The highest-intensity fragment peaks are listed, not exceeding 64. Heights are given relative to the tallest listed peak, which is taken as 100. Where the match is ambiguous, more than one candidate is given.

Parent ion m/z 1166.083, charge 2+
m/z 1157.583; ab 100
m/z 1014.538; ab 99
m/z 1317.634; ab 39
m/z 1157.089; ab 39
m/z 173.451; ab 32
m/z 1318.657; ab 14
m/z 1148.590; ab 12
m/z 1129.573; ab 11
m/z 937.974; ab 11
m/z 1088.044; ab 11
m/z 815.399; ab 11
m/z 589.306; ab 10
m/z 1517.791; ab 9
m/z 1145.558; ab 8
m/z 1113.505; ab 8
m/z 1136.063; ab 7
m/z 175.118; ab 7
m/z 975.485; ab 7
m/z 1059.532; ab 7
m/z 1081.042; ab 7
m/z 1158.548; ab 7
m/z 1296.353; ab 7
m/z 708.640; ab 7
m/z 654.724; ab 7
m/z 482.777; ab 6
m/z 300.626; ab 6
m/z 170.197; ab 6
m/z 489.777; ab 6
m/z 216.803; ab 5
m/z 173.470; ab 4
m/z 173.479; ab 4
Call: LGTGEAVAFENIDKAPEERER
ID confidence: 90%
PTMs: none | Calculated mass: 2330.1503 Da | Explained intensity: 64% | Bonds covered: 7 of 20 | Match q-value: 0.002
Fragment assignments: 175.118 y1, 589.306 y4, 815.399 y6, 975.485 b10, 1014.538 y8, 1081.042 y19 2+, 1129.573 y9, 1157.089 parent-H2O 2+, 1157.583 parent-NH3 2+, 1317.634 b13

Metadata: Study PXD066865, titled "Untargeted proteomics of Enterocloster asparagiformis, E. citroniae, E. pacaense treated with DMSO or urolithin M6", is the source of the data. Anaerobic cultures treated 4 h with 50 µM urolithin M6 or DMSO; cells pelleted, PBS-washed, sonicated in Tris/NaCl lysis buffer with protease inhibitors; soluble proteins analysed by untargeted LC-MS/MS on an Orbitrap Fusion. Experimental condition: material: cell lysate; treatment: vehicle (DMSO); time: 4 h. Enzyme: trypsin. Instrument = Orbitrap Fusion.